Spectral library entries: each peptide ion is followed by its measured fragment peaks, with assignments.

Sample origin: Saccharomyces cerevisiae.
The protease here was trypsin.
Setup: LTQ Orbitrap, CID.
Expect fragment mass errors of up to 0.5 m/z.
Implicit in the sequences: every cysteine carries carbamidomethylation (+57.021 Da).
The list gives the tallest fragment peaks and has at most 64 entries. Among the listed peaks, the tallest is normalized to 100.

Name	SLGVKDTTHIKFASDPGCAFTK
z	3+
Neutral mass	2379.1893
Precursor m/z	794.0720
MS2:
• (329.19,2%)
• (395.36,2%) = y3
• (455.22,2%)
• (456.36,2%)
• (461.36,2%)
• (470.41,8%)
• (512.84,3%)
• (526.80,3%)
• (527.47,2%)
• (549.39,4%)
• (582.53,2%)
• (590.87,11%) = b11^2+
• (591.54,4%)
• (600.33,6%) = b6
• (652.17,3%)
• (655.62,19%)
• (664.82,12%) = y12^2+ or b12^2+
• (665.61,4%)
• (696.53,3%)
• (700.15,16%) = b13^2+
• (701.22,6%)
• (721.43,7%)
• (727.66,13%) = y20^3+
• (734.57,2%)
• (743.72,6%)
• (745.62,2%)
• (762.40,6%)
• (773.23,4%)
• (776.85,2%)
• (779.75,8%)
• (780.43,100%) = y7
• (781.50,31%) = y7 iso1
• (782.59,8%)
• (801.28,7%)
• (802.14,7%)
• (852.47,4%)
• (891.20,5%)
• (895.47,4%) = y8
• (939.46,8%) = b9
• (940.54,2%) = b9 iso1
• (948.49,7%) = y17^2+
• (949.23,5%)
• (953.51,3%)
• (982.34,10%) = y9
• (983.45,3%) = y9 iso1
• (993.69,6%)
• (1001.54,2%)
• (1012.47,7%) = y18^2+
• (1013.09,5%)
• (1042.61,2%)
• (1052.49,15%) = b10
• (1053.48,15%) = y10
• (1054.43,4%) = y10 iso1
• (1067.26,7%)
• (1090.79,6%)
• (1116.52,3%)
• (1117.42,3%)
• (1118.29,4%)
• (1200.47,20%) = y11
• (1201.58,8%) = y11 iso1
• (1244.70,5%)
• (1245.67,2%)
• (1328.63,3%) = y12
• (1400.65,2%)
Estimated confidence: 0.99